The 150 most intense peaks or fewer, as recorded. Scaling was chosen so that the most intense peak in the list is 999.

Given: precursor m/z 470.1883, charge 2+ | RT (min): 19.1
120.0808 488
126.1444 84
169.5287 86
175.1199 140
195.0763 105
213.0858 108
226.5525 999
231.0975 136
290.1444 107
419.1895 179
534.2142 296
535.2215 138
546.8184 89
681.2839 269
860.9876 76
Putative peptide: FEEDEDR
Match probability: 98%
Mods: none
Formula: C38H54N10O18
Monoisotopic mass: 938.3618 Da
Mass error: +0.3 ppm
Matched intensity: 41%
Bond coverage: 4 of 6
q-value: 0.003
Observed mass: 938.362 Da
Annotated peaks:
120.0808: imm(F)
175.1199: y1
290.1444: y2
419.1895: y3
534.2142: y4
535.2215: y4+i

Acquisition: Digestion of the proteins employed trypsin. Data acquired on Orbitrap Exploris 480.